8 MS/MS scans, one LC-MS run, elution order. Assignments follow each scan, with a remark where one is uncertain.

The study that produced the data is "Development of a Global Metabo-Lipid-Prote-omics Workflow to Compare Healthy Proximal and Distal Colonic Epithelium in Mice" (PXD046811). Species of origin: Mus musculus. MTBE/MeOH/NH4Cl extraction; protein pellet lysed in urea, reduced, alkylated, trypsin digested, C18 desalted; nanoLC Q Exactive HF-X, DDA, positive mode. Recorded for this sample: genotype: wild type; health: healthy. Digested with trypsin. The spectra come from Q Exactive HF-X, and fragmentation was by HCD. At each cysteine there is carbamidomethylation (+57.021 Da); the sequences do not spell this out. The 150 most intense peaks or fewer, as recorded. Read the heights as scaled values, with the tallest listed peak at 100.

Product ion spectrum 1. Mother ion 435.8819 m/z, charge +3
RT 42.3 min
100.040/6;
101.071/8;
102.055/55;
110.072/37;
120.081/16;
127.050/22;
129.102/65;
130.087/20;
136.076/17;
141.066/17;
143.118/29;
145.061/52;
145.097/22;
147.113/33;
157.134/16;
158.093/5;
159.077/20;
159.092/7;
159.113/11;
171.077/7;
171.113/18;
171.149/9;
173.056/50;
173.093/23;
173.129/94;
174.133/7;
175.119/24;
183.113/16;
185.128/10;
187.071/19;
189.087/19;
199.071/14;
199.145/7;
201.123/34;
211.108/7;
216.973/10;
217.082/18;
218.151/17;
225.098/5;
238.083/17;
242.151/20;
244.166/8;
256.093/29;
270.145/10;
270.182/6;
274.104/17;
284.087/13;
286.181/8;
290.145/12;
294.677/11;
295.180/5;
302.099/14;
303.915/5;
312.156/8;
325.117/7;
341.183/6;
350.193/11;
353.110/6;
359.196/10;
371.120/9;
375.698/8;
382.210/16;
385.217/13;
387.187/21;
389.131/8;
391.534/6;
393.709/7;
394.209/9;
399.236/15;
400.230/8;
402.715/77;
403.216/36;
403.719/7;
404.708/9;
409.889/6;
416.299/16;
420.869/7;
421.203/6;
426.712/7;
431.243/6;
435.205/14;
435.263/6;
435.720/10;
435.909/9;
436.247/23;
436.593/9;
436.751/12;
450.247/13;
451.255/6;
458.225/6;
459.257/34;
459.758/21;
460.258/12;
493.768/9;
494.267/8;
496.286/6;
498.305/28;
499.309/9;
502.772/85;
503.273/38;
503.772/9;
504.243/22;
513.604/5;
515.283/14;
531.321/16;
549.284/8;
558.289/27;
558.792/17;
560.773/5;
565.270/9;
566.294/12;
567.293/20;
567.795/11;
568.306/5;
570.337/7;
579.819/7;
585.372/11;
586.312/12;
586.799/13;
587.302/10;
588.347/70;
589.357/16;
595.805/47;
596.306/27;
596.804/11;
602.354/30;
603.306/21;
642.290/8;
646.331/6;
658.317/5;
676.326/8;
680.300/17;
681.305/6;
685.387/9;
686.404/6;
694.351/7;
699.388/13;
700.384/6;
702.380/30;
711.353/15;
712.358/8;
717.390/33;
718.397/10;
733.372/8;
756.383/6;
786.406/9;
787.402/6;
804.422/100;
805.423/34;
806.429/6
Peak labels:
  147.113 y1+
  416.299 y3+
  531.321 y4+
  588.347 y5+
  294.677 y5++
  717.390 y6+
  359.196 y6++
  804.422 y7+
  402.715 y7++
  459.257 y8++
  502.772 y9++
  567.293 y10++
  595.805 y11++
  173.056 b2+
  302.099 b3+
  389.131 b4+
  129.102 y1-H2O+
  130.087 y1-NH3+
  570.337 y5-H2O+
  350.193 y6-H2O++
  786.406 y7-H2O+
  393.709 y7-H2O++
  450.247 y8-H2O++
  493.768 y9-H2O++
  558.289 y10-H2O++
  586.799 y11-H2O++
  284.087 b3-H2O+
  371.120 b4-H2O+
  145.061 a2+
  274.104 a3+
  159.077 internal GE-CO
  173.129 internal SL-CO
  183.113 internal SL-H2O
  187.071 internal GE
  189.087 internal ES-CO
  199.071 internal ES-H2O
  201.123 internal SL
  217.082 internal ES
  385.217 internal DRL
  387.187 internal GESL
  102.055 imm(E)
  174.133 internal SL-CO M+1
  295.180 y5++ M+1
  403.216 y7++ M+1
  403.719 y7++ M+2
  459.758 y8++ M+1
  460.258 y8++ M+2
  494.267 y9-H2O++ M+1
  503.273 y9++ M+1
  503.772 y9++ M+2
  558.792 y10-H2O++ M+1
  567.795 y10++ M+1
  587.302 y11-H2O++ M+1
  596.306 y11++ M+1
  596.804 y11++ M+2
  718.397 y6+ M+1
  787.402 y7-H2O+ M+1
  805.423 y7+ M+1
  806.429 y7+ M+2
Rank 1: N(+0.98)GESLSEGDRLK - firm

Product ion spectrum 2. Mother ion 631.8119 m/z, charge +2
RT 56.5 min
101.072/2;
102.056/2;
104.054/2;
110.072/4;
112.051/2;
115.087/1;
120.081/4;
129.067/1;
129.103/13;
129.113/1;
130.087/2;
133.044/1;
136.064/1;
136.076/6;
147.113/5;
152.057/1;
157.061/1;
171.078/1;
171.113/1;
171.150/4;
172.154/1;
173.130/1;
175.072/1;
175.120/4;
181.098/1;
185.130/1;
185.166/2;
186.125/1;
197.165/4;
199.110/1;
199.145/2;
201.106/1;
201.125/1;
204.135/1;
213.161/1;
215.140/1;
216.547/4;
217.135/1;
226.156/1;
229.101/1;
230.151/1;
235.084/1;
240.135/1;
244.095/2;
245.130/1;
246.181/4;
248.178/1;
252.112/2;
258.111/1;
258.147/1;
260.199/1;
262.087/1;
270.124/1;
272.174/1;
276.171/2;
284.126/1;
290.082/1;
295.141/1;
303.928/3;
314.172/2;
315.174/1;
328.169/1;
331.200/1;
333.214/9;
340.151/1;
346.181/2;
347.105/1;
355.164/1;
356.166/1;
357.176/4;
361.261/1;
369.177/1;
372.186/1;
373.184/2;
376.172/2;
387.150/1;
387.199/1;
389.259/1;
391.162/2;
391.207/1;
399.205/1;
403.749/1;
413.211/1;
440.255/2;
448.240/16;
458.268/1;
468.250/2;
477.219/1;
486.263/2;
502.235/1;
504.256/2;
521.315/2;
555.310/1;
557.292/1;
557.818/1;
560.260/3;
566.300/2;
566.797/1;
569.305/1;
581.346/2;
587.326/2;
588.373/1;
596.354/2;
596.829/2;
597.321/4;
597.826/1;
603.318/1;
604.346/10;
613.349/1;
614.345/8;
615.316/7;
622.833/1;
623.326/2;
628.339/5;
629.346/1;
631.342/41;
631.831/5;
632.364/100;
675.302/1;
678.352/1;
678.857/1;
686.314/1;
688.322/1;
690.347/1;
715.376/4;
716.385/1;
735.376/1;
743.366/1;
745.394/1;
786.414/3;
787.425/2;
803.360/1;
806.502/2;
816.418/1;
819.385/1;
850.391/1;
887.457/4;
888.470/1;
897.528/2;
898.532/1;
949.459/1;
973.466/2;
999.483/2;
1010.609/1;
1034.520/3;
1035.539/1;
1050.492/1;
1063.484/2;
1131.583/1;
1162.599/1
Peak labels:
  175.120 y1+
  276.171 y2+
  628.339 y6+
  715.376 y7+
  786.414 y8+
  887.457 y9+
  1034.520 y10+
  1131.583 y11+
  566.300 y11++
  229.101 b2+
  376.172 b3+
  477.219 b4+
  803.360 b8+
  557.292 y11-H2O++
  201.106 a2+
  104.054 imm(M)
  120.081 imm(F)
  129.113 imm(R)
  566.797 y11++ M+1
  629.346 y6+ M+1
  716.385 y7+ M+1
Rank 1: MPFTASPAPSTR - firm

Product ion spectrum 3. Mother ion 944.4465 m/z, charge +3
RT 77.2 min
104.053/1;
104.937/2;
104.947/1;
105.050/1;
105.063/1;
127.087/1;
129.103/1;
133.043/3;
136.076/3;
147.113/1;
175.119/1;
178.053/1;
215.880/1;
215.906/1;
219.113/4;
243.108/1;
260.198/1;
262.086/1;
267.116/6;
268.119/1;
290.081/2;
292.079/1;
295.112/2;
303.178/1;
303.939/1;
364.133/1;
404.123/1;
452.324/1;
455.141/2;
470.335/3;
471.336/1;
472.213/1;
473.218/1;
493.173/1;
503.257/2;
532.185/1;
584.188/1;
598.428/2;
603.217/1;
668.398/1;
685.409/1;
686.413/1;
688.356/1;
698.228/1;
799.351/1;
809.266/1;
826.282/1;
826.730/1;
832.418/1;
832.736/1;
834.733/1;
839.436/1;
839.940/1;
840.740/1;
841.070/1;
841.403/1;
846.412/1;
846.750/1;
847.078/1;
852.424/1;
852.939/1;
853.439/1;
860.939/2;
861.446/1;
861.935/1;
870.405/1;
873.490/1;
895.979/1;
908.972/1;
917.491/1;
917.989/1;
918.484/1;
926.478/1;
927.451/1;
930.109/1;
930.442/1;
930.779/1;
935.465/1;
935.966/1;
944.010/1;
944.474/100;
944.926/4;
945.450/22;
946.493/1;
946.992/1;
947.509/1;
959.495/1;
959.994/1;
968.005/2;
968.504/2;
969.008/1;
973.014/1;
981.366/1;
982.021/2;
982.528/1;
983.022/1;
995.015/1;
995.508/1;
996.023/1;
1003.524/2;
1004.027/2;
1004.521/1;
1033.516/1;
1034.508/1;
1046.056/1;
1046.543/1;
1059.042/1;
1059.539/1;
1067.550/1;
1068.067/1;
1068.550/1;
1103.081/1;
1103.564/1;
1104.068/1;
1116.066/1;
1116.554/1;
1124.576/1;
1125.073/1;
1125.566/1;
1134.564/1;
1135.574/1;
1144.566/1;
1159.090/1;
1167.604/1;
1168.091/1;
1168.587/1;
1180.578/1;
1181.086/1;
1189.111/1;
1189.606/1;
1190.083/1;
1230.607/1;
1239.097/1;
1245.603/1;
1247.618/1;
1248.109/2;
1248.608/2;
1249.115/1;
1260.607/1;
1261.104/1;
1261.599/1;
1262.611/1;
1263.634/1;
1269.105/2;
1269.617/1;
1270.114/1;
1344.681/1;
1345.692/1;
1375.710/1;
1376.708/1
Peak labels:
  147.113 y1+
  260.198 y2+
  470.335 y4+
  598.428 y5+
  873.490 y7+
  1033.516 y8+
  1134.564 y9+
  1262.611 y10+
  1375.710 y11+
  688.356 y11++
  860.939 y14++
  917.491 y15++
  968.005 y16++
  1003.524 y17++
  1067.550 y18++
  1124.576 y19++
  1189.111 y20++
  1269.105 y21++
  846.412 y21+++
  295.112 b2+
  455.141 b3+
  584.188 b4+
  698.228 b5+
  826.282 b6+
  129.103 y1-H2O+
  452.324 y4-H2O+
  1245.603 y10-NH3+
  852.424 y14-NH3++
  908.972 y15-NH3++
  959.495 y16-NH3++
  995.015 y17-NH3++
  1059.042 y18-NH3++
  1116.066 y19-NH3++
  1180.578 y20-NH3++
  1260.607 y21-NH3++
  809.266 b6-NH3+
  267.116 a2+
  243.108 internal NQ
  262.086 internal TC
  290.081 internal CE
  292.079 internal MC
  404.123 internal CEN
  532.185 internal CENQ
  104.053 imm(M)
  133.043 imm(C(cam))
  136.076 imm(Y)
  268.119 a2+ M+1
  471.336 y4+ M+1
  846.750 y21+++ M+1
  847.078 y21+++ M+2
  861.446 y14++ M+1
  917.989 y15++ M+1
  918.484 y15++ M+2
  959.994 y16-NH3++ M+1
  968.504 y16++ M+1
  969.008 y16++ M+2
  995.508 y17-NH3++ M+1
  1004.027 y17++ M+1
  1004.521 y17++ M+2
  1059.539 y18-NH3++ M+1
  1125.073 y19++ M+1
  1125.566 y19++ M+2
  1135.574 y9+ M+1
  1181.086 y20-NH3++ M+1
  1189.606 y20++ M+1
  1261.104 y21-NH3++ M+1
  1261.599 y21-NH3++ M+2
  1269.617 y21++ M+1
  1270.114 y21++ M+2
  1376.708 y11+ M+1
Rank 1: YMCENQATISSK(+43.01)LQTCCDKPLLK - speculative

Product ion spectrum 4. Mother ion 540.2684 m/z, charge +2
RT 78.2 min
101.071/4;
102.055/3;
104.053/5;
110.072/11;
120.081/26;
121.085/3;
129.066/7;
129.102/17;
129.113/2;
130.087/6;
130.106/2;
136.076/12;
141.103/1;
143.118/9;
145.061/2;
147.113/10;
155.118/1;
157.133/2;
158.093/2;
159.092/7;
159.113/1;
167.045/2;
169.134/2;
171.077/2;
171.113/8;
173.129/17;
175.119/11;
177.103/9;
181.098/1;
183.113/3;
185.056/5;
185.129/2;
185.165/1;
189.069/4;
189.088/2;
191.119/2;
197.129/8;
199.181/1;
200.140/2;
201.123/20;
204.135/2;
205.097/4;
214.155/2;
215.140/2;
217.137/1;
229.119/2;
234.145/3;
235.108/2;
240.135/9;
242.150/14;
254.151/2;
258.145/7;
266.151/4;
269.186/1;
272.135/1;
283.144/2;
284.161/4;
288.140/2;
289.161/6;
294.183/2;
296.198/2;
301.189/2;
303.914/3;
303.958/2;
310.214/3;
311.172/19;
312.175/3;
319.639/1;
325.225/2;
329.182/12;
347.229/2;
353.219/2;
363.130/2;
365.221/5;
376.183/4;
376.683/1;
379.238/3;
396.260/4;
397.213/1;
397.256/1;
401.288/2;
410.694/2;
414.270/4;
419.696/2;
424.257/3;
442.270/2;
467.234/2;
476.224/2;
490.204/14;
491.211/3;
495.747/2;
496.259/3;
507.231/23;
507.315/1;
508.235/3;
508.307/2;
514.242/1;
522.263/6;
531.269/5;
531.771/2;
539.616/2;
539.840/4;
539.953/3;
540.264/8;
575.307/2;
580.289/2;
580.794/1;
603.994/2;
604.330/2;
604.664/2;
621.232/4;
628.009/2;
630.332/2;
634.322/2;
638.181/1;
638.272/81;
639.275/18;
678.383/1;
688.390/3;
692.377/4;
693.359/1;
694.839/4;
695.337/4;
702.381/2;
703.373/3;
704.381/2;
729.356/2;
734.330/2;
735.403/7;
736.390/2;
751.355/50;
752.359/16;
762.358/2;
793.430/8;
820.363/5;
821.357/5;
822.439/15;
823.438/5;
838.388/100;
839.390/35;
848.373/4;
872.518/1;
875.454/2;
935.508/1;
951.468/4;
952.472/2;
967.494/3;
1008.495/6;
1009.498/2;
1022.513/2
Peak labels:
  175.119 y1+
  289.161 y2+
  507.231 y3+
  638.272 y4+
  319.639 y4++
  751.355 y5+
  376.183 y5++
  838.388 y6+
  419.696 y6++
  951.468 y7+
  1008.495 y8+
  129.066 b2+
  242.150 b3+
  329.182 b4+
  442.270 b5+
  158.093 y1-NH3+
  272.135 y2-NH3+
  490.204 y3-NH3+
  734.330 y5-NH3+
  821.357 y6-NH3+
  410.694 y6-H2O++
  467.234 y7-H2O++
  495.747 y8-H2O++
  311.172 b4-H2O+
  424.257 b5-H2O+
  101.071 a2+
  214.155 a3+
  301.189 a4+
  414.270 a5+
  531.269 p-H2O++
  143.118 internal GL-CO
  171.113 internal GL
  173.129 internal LS-CO
  183.113 internal LS-H2O
  201.123 internal LS
  240.135 internal GLS-H2O
  258.145 internal GLS
  104.053 imm(M)
  129.113 imm(R)
  159.092 imm(W)
  312.175 b4-H2O+ M+1
  376.683 y5++ M+1
  491.211 y3-NH3+ M+1
  508.235 y3+ M+1
  531.771 p-H2O++ M+1
  639.275 y4+ M+1
  752.359 y5+ M+1
  839.390 y6+ M+1
  952.472 y7+ M+1
  1009.498 y8+ M+1
Rank 1: AGLSLMW(+31.99)NR - good

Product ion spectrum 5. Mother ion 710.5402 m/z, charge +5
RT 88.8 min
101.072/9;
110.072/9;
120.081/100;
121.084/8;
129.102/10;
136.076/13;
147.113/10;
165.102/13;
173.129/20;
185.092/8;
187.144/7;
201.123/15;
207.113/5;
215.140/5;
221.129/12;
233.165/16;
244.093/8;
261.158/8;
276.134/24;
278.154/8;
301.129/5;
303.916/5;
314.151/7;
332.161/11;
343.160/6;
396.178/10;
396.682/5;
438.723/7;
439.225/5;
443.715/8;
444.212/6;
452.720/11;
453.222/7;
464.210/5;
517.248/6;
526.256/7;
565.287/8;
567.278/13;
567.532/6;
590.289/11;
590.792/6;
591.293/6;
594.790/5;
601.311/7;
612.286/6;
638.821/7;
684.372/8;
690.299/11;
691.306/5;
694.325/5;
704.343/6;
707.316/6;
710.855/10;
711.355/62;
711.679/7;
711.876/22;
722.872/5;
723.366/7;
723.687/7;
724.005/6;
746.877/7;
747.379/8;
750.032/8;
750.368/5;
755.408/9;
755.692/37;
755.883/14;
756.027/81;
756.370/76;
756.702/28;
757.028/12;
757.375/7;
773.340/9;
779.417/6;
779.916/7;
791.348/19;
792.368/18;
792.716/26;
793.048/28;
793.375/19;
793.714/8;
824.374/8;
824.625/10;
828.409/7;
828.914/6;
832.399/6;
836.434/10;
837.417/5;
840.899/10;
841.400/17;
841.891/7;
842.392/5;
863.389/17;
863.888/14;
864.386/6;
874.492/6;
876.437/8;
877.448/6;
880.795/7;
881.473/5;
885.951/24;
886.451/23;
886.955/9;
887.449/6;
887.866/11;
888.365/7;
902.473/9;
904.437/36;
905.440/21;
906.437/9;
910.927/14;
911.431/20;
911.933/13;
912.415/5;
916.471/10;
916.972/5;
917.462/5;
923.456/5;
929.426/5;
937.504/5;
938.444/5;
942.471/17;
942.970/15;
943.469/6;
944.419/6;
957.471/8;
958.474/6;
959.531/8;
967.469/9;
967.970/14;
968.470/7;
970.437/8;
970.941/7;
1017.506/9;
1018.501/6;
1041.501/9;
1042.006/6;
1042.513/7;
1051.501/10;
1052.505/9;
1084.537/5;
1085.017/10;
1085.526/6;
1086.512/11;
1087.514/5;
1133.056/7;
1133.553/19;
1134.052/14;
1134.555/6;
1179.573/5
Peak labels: nothing assigned
Rank 1: no peptide assigned

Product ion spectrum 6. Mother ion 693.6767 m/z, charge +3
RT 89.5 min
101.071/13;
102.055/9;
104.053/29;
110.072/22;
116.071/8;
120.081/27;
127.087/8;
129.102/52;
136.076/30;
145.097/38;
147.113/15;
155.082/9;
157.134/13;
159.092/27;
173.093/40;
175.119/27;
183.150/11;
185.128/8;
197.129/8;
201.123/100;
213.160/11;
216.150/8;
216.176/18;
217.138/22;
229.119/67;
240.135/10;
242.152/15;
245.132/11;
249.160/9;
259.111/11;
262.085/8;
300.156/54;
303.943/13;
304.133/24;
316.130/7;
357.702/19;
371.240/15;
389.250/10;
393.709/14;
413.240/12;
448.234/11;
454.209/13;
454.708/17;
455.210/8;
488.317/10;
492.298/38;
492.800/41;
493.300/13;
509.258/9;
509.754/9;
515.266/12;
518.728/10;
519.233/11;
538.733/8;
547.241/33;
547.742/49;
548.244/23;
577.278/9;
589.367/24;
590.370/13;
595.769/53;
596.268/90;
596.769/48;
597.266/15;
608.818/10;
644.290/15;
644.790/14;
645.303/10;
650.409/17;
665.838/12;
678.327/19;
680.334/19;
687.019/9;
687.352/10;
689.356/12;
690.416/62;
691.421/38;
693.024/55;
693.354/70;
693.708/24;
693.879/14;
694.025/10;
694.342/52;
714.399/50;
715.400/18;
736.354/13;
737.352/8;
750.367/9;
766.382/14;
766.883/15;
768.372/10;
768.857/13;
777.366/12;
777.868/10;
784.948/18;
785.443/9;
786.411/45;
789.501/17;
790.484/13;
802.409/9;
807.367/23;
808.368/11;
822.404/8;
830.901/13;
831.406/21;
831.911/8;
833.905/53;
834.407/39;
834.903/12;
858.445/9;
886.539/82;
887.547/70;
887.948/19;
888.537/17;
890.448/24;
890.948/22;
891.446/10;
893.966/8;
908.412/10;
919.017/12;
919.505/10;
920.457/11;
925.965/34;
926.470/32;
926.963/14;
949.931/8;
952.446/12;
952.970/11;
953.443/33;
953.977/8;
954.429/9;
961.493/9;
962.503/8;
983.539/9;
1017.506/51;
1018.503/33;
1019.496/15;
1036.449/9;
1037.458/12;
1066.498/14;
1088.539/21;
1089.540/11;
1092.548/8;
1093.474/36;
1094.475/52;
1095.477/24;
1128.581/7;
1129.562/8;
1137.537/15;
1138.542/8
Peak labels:
  175.119 y1+
  448.234 y3+
  577.278 y4+
  678.327 y5+
  807.367 y6+
  920.457 y7+
  1017.506 y8+
  509.258 y8++
  1088.539 y9+
  608.818 y10++
  766.382 y12++
  830.901 y13++
  952.970 y15++
  173.093 b2+
  304.133 b3+
  822.404 y13-NH3++
  155.082 b2-H2O+
  145.097 a2+
  102.055 imm(E)
  104.053 imm(M)
  159.092 imm(W)
  766.883 y12++ M+1
  808.368 y6+ M+1
  831.406 y13++ M+1
  831.911 y13++ M+2
  1018.503 y8+ M+1
  1089.540 y9+ M+1
Rank 1: TAMLEWEKAPLETELCR at M+2 - firm

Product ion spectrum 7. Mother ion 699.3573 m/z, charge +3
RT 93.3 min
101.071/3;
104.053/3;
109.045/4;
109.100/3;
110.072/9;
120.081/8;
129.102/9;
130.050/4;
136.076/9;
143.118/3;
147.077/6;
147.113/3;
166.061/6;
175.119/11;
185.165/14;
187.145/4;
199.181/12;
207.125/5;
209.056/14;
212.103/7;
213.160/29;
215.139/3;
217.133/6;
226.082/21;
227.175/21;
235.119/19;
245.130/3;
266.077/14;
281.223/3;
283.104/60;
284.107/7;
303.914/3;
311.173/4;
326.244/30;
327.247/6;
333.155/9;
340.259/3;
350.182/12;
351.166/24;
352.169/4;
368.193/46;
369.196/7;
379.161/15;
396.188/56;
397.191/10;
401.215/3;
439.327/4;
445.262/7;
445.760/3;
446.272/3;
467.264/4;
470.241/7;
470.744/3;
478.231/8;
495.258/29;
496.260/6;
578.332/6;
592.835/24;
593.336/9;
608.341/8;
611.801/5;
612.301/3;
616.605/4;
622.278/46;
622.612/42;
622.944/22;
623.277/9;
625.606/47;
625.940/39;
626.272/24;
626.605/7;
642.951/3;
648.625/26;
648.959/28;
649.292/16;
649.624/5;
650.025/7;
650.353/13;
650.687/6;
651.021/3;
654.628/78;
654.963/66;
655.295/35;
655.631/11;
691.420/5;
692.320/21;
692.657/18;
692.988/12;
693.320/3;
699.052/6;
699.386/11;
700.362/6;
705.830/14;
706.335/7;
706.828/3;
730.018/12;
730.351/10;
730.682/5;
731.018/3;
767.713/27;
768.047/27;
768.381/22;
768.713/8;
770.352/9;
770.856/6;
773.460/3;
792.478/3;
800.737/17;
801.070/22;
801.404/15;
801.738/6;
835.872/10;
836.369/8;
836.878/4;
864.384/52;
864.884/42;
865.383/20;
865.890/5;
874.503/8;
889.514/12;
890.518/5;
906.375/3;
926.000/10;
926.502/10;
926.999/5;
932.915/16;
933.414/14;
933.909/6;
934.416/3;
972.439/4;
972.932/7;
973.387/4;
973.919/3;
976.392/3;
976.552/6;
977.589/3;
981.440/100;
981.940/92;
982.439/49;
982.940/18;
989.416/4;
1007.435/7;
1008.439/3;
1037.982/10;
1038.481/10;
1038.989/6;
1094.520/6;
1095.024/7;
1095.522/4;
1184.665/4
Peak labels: nothing assigned
Rank 1: no reliable match

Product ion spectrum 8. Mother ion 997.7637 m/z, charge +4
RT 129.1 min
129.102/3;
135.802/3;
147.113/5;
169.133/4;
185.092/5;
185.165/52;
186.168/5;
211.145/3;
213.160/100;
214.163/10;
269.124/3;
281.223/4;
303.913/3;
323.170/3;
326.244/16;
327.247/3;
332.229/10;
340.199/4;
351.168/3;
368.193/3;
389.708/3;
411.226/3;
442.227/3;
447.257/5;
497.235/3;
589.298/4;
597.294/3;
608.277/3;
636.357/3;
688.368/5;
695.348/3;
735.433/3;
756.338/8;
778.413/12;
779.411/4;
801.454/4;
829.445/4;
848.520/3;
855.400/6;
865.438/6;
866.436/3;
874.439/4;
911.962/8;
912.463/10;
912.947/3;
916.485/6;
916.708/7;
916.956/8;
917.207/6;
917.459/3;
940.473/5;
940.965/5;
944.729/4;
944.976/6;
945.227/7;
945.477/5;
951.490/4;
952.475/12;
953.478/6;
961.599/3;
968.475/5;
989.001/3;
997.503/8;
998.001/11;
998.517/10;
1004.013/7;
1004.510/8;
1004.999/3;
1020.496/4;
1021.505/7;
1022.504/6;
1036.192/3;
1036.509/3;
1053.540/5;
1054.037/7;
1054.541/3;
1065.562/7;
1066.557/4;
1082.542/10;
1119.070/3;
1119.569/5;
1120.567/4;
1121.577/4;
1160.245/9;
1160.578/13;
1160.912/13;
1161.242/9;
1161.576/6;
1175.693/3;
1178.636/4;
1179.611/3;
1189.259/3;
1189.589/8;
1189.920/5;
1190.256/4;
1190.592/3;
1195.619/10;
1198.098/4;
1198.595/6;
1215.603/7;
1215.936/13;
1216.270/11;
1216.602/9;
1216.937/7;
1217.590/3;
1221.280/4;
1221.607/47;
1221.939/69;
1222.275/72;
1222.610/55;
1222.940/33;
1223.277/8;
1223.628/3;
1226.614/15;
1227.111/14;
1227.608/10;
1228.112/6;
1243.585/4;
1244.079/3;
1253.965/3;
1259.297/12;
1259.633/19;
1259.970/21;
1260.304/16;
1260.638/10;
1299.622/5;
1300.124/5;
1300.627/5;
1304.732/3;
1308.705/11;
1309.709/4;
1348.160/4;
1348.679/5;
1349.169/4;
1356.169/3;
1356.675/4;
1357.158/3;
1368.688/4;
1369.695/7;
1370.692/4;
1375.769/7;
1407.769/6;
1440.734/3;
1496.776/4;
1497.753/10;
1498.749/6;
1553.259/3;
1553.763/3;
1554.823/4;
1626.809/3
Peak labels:
  147.113 y1+
  332.229 y3+
  447.257 y4+
  778.413 y7+
  389.708 y7++
  865.438 y8+
  952.475 y9+
  1065.562 y10+
  1178.636 y11+
  829.445 y16++
  1004.013 y19++
  1053.540 y20++
  1119.070 y21++
  1198.098 y23++
  1226.614 y24++
  1348.160 y27++
  1553.259 y30++
  1160.245 y33+++
  1189.259 y34+++
  1221.607 y35+++
  1259.297 y36+++
  944.729 y36++++
  213.160 b2+
  326.244 b3+
  129.102 y1-H2O+
  1375.769 y13-NH3+
  688.368 y13-NH3++
  951.490 y18-H2O++
  1189.589 y23-NH3++
  1217.590 y24-H2O++
  185.165 a2+
  185.092 internal PS
  211.145 internal LP
  695.348 internal PSPLYH
  186.168 a2+ M+1
  214.163 b2+ M+1
  327.247 b3+ M+1
  779.411 y7+ M+1
  866.436 y8+ M+1
  944.976 y36++++ M+1
  945.227 y36++++ M+2
  945.477 y36++++ M+3
  953.478 y9+ M+1
  1004.510 y19++ M+1
  1054.037 y20++ M+1
  1054.541 y20++ M+2
  1066.557 y10+ M+1
  1119.569 y21++ M+1
  1160.578 y33+++ M+1
  1160.912 y33+++ M+2
  1161.242 y33+++ M+3
  1198.595 y23++ M+1
  1221.939 y35+++ M+1
  1222.275 y35+++ M+2
  1222.610 y35+++ M+3
  1227.111 y24++ M+1
  1227.608 y24++ M+2
  1228.112 y24++ M+3
  1259.633 y36+++ M+1
  1259.970 y36+++ M+2
  1260.304 y36+++ M+3
  1553.763 y30++ M+1
Rank 1: LVLPSPLYHCLGSVGGTMVSMMHGATLLLSSPSFN(+0.98)GKK - firm